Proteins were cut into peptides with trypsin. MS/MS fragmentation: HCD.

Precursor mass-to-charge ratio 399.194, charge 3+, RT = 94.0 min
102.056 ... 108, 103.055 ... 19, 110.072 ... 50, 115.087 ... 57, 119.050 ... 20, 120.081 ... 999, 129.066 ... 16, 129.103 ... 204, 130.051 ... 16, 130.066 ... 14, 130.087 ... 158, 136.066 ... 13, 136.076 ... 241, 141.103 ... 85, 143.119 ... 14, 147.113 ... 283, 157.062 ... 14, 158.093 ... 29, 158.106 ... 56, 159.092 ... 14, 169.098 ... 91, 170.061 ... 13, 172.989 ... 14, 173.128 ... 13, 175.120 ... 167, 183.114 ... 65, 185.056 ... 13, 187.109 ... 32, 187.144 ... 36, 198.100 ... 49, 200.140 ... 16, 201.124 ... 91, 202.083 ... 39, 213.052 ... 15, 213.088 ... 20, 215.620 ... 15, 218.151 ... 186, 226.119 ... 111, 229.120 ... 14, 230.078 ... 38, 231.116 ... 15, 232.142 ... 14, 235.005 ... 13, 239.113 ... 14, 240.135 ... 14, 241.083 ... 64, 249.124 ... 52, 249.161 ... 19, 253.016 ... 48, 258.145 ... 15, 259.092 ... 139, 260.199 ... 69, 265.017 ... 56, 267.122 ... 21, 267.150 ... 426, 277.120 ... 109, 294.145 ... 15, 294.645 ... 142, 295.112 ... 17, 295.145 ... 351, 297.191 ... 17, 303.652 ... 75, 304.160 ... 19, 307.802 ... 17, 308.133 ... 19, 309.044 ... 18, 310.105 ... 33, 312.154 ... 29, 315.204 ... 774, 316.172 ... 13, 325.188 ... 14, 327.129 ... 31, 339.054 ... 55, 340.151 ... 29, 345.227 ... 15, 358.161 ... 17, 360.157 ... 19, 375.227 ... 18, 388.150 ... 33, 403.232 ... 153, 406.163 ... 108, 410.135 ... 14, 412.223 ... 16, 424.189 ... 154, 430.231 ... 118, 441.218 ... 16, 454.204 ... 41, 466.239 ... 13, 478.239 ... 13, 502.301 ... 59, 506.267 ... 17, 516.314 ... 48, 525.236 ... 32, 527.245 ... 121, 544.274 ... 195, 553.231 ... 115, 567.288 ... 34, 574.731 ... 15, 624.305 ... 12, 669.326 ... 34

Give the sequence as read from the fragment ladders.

The 3+ precursor ion, m/z 399.194, has neutral mass 1194.560 Da.

y series | from C-terminus | start H2O + H+ (19.018):
y1 147.113: +128.095 = K
y2 218.151: +71.038 = A
y3 315.204: +97.053 = P
y4 430.231: +115.027 = D
y5 544.274: +114.043 = N
MH+ exceeds the last y ion by 651.29, corresponding to unidentified residues

b series | from N-terminus | start H+ (1.007):
b2 295.145: +294.138 = perhaps F + F
b3 424.189: +129.044 = E
b4 553.231: +129.042 = E

Across the two ladders, b 553.231 to the complement of y 544.274: 99.07 = V

These steps get as far as [294.138 Da]EEVNDPAK, leaving the gaps open.

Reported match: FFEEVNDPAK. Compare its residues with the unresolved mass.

Gap 294.138 -> FF (294.137)
Total: 1194.556 Da calculated, 1194.560 Da from the precursor.

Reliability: secure, 99%
Ion assignments: {"120.081": "immonium F", "315.204": "y3", "267.150": "a2", "295.145": "b2", "147.113": "y1", "129.103": "y1-H2O", "544.274": "y5", "218.151": "y2", "130.087": "y1-NH3", "424.189": "b3", "259.092": "EE internal", "527.245": "y5-NH3", "430.231": "y4", "553.231": "b4", "277.120": "FE internal", "406.163": "FEE internal", "102.056": "immonium E", "169.098": "PA internal", "201.124": "y2-NH3", "141.103": "PA-CO internal", "241.083": "EE-H2O internal", "158.106": "y3++", "249.124": "FE-CO internal", "202.083": "ND-CO internal", "230.078": "ND internal", "388.150": "FEE-H2O internal", "525.236": "a4", "327.129": "NDP internal", "340.151": "EEV-H2O internal", "213.088": "DP internal", "358.161": "EEV internal", "297.191": "y3-H2O", "412.223": "y4-H2O", "200.140": "y2-H2O", "215.620": "y4++", "229.120": "EV internal"}